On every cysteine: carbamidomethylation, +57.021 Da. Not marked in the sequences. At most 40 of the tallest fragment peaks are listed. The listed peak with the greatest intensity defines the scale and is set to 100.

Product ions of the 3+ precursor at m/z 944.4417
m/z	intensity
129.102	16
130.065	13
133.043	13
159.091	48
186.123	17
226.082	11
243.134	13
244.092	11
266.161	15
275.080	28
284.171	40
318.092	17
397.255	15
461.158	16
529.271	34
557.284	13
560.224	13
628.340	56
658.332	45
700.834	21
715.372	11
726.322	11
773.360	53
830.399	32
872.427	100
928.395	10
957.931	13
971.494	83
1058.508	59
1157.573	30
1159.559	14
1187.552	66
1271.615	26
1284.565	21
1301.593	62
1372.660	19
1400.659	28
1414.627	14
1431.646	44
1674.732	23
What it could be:
* (+43.01)-SRLEVSDDLENVCNWVVDTCLHK - 99%
Precursor mass error: +0.7 ppm | Bonds covered: 17 of 22 | From protein: Protein phosphatase 1B (PPM1B, O75688) | Species: Homo sapiens | Observed mass: 2830.303 Da
Fragment ions:
284.171  y2
397.255  y3
557.284  y4
658.332  y5
773.360  y6
872.427  y7
971.494  y8
1157.573  y9
1271.615  y10
1431.646  y11
529.271  b4
628.340  b5
715.372  b6
830.399  b7
1058.508  b9
1187.552  b10
1301.593  b11
1400.659  b12
700.834  b12++
1674.732  b14
129.102  y1-H2O
266.161  y2-H2O
1414.627  y11-NH3
928.395  b8-NH3
1284.565  b11-NH3
1159.559  a10
1372.660  a12
226.082  internal EN-H2O
243.134  internal LE
244.092  internal EN
275.080  internal CN
318.092  internal SDD
461.158  internal CNW
560.224  internal VCNW
133.043  C(cam) immonium
159.091  W immonium

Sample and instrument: Organism(s): Homo sapiens. Sample details: clinical group: histologically normal; time: fetal; material: testis; extract: basic reversed-phase peptide fractionation; method: basic reversed-phase fractionation, LTQ Orbitrap Elite; fraction: 06. The sample was digested using trypsin. Tandem mass spectra were obtained by HCD.